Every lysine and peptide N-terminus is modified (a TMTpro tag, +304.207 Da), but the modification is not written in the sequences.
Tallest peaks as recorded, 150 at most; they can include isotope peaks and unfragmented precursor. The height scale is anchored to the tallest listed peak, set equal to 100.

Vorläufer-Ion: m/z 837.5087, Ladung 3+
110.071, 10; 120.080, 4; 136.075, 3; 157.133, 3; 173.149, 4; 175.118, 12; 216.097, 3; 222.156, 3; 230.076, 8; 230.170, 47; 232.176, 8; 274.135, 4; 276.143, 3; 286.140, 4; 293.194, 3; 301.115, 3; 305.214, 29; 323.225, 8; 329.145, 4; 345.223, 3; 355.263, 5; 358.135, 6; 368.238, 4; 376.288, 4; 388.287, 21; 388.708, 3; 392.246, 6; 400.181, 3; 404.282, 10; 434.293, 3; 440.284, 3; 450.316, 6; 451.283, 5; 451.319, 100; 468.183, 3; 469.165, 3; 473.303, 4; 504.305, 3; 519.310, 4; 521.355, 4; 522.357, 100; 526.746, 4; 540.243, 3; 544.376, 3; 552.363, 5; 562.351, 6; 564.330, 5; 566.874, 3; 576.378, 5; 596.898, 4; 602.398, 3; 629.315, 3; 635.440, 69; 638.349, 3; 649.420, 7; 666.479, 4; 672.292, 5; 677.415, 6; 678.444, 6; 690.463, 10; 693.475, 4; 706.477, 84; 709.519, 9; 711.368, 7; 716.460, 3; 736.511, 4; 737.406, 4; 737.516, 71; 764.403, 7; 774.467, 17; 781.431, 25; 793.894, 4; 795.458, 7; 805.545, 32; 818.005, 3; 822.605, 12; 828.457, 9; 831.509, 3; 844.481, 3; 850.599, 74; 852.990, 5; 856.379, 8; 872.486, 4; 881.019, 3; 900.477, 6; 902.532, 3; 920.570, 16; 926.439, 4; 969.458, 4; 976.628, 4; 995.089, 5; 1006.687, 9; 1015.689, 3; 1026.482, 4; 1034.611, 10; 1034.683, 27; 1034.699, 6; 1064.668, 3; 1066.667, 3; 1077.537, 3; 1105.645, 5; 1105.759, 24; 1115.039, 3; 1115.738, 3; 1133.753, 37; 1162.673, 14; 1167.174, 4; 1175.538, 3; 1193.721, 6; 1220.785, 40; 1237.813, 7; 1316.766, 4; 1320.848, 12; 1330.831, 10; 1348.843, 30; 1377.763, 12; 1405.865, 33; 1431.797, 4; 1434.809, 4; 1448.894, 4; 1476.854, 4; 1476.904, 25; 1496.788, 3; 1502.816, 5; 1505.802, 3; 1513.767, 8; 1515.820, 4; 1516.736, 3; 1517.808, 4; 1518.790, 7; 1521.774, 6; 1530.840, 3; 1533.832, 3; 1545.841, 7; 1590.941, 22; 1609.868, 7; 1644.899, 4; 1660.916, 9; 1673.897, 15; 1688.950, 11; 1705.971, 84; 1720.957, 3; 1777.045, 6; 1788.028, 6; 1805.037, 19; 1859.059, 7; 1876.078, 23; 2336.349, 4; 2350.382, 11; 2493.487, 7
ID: KLPSVSQGANDVALAK [99%]
PTMs: only the fixed ones | Elemental formula: C93[13C]21H195N23[15N]6O32 | Mass error: -0.3 ppm | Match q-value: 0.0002 | Source protein: Cytospin-A (Specc1l, Q2KN98) | Protein's organism: Mus musculus | Precursor neutral mass: 2509.504 Da | Stretches of unproven order: P3-S4
Explained peaks:
451.319  y1
522.357  y2
635.440  y3
706.477  y4
805.545  y5
920.570  y6
1034.611  y7
1105.645  y8
1162.673  y9
1377.763  y11
1660.916  y14
737.516  b1
850.599  b2
1034.683  b4
1133.753  b5
1220.785  b6
1348.843  b7
1405.865  b8
1476.904  b9
1590.941  b10
1705.971  b11
1805.037  b12
1876.078  b13
995.089  b14(2+)
434.293  y1-17
1545.841  y13-18
1115.738  b5-18
1330.831  b7-18
1688.950  b11-17
844.481  b11-18(2+)
1859.059  b13-17
709.519  a1
822.605  a2
1006.687  a4
1105.759  a5
1320.848  a7
1777.045  a12
831.509  p-18(3+)
216.097  internal-SQ
230.076  internal-ND
286.140  internal-DVA
301.115  internal-AND
329.145  internal-NDV
358.135  internal-GAND
400.181  internal-ANDV
305.214  cleaved tag

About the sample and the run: The origin of the sample is Mus musculus. Experimental condition: strain: C57BL/6J; genotype: wild type; mixed in run: ages 6, 15, 24 and 30 months. The proteins underwent trypsin digestion. Spectra from Orbitrap Fusion Lumos.